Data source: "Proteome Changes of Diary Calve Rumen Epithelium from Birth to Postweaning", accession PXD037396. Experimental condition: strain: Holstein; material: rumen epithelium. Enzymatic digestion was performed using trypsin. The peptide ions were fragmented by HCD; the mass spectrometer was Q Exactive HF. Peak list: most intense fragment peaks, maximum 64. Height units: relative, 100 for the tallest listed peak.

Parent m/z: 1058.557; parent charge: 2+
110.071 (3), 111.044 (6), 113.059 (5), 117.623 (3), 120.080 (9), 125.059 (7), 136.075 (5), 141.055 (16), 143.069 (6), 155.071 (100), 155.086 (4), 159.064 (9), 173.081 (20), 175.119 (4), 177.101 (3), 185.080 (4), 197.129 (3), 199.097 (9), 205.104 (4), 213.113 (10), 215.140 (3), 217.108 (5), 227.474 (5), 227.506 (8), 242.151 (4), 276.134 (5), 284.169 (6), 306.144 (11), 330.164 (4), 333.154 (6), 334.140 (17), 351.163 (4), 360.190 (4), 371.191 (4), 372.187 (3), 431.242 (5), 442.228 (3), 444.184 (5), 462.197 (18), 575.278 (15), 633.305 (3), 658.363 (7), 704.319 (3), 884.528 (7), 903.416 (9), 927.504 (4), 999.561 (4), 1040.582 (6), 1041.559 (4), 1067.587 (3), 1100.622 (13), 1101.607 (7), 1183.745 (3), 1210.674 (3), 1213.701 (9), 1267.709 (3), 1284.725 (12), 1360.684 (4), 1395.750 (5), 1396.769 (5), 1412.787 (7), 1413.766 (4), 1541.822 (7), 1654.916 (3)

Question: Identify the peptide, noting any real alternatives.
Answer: (+42.01)-SGFQLEQAITDLINLFHK [very strong]

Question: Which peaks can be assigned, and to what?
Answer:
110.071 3 H immonium
111.044 6 none
113.059 5 none
117.623 3 none
120.080 9 F immonium
125.059 7 none
136.075 5 none
141.055 16 none
143.069 6 none
155.071 100 none
155.086 4 none
159.064 9 none
173.081 20 none
175.119 4 none
177.101 3 none
185.080 4 none
197.129 3 none
199.097 9 none
205.104 4 none
213.113 10 none
215.140 3 none
217.108 5 none
227.474 5 none
227.506 8 none
242.151 4 none
276.134 5 none
284.169 6 y2
306.144 11 a3
330.164 4 internal-ITD
333.154 6 internal-GFQ
334.140 17 b3
351.163 4 none
360.190 4 none
371.191 4 internal-QLE
372.187 3 none
431.242 5 y3
442.228 3 internal-LEQA
444.184 5 b4-H2O
462.197 18 b4
575.278 15 b5
633.305 3 none
658.363 7 y5
704.319 3 b6
884.528 7 y7
903.416 9 b8
927.504 4 none
999.561 4 y8
1040.582 6 none
1041.559 4 none
1067.587 3 none
1100.622 13 y9
1101.607 7 none
1183.745 3 none
1210.674 3 none
1213.701 9 y10
1267.709 3 y11-NH3
1284.725 12 y11
1360.684 4 none
1395.750 5 y12-NH3
1396.769 5 none
1412.787 7 y12
1413.766 4 none
1541.822 7 y13
1654.916 3 y14